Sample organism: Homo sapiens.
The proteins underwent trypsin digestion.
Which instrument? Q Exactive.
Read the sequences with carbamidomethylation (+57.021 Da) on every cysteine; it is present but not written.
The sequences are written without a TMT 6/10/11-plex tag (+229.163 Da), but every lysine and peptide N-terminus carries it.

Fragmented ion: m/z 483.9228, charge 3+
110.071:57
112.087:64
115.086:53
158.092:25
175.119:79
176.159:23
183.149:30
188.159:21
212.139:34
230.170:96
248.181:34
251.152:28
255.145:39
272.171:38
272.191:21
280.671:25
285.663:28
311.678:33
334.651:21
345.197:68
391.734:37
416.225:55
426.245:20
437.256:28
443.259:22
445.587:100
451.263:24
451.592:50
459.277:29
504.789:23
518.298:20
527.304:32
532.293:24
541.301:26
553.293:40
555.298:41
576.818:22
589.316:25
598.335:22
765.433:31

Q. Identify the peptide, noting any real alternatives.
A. DRS[Phospho]PIRGSPR
Chance of being right: 99%

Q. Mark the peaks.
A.
m/z 175.119: y1
m/z 272.171: y2
m/z 416.225: y4
m/z 391.734: y7^2
m/z 345.197: b1
m/z 251.152: b2^2
m/z 334.651: b3^2
m/z 158.092: y1-NH3
m/z 255.145: y2-NH3
m/z 555.298: y5-NH3
m/z 765.433: y7-NH3
m/z 426.245: y8-H3PO4^2
m/z 285.663: b3-H3PO4^2
m/z 451.263: prec-H3PO4^3
m/z 112.087: imm(R-NH3)
m/z 230.170: cleaved tag

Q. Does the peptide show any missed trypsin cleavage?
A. The enzyme failed to cut after R2 and R6, giving a count of 2.

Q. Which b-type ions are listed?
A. b1, b2 and b3.

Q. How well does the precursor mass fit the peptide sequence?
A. The calculated m/z comes out at 483.9223, for an error of +0.9 ppm.

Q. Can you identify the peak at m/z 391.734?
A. The identity of the m/z 391.734 peak is y7^2: the last 7 residues (PIRGSPR), charge 2+.